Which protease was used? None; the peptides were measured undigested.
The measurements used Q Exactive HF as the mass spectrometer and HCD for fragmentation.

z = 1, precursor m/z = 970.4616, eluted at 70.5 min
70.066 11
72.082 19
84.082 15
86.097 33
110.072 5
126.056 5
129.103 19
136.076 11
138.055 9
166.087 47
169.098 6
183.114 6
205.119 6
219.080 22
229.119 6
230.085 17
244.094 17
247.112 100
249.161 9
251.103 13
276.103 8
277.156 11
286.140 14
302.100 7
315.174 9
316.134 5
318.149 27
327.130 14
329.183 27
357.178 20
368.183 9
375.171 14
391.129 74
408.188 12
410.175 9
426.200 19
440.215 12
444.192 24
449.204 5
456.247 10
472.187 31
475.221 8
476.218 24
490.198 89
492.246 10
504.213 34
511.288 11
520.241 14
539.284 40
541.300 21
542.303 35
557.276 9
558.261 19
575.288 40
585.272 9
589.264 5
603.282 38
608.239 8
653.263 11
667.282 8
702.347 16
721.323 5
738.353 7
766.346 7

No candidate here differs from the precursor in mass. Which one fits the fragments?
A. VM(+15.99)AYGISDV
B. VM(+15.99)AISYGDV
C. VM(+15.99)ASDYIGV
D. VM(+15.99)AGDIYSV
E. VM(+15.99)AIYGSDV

D
Matched b and y ion counts: 3 for A, 3 for B, 2 for C, 8 for D and 3 for E.

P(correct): 99%
Matched peaks:
72.082  V immonium
86.097  L/I immonium
136.076  Y immonium
183.114  b2-CH4SO
205.119  y2
244.094  int AGD
247.112  b2
276.103  int M(+15.99)AG
286.140  int GDI
318.149  b3
357.178  int AGDI
368.183  y3
375.171  b4
391.129  int M(+15.99)AGD
426.200  b5-CH4SO
449.204  int GDIY
472.187  b5-H2O
490.198  b5
539.284  b6-CH4SO
575.288  a6
585.272  b6-H2O
603.282  b6
702.347  b7-CH4SO
738.353  a7
766.346  b7